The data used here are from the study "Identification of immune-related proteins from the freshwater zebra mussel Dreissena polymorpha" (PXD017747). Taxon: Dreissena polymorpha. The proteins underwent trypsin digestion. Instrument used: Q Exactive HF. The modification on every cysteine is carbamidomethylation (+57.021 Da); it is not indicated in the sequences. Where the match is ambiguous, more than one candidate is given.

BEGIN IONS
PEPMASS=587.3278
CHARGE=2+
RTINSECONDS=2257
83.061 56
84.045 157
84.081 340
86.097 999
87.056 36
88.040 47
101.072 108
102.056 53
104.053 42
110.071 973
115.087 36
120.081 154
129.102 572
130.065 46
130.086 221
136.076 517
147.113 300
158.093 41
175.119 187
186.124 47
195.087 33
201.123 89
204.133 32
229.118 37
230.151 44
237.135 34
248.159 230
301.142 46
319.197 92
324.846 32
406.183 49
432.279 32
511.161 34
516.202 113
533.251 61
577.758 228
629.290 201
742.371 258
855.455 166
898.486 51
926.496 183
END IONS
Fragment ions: 147.113 is y1 +K, 248.159 is y2 +T, 319.197 is y3 +A, 432.279 is y4 +L, 516.202 is b4, 629.290 is b5 +I, 742.371 is b6 +I, 855.455 is b7 +L, 926.496 is b8 +A, 129.102 is y1-H2O, 130.086 is y1-NH3, 230.151 is y2-H2O, 102.056 is a1, 201.123 is internal-DI-CO, 229.118 is internal-DI, 84.045 is imm. E-H2O, 84.081 is imm. K-NH3, 86.097 is imm. L/I, 88.040 is imm. D
Suggested sequence: ERDDIILATK, probability 0.99
Modified residues: none | Formula: C50H88N14O18 | Monoisotopic mass: 1172.6401 Da | Backbone bonds with an ion: 6 of 9 | Observed mass: 1172.641 Da | Residues whose order the peaks leave open: E1-D4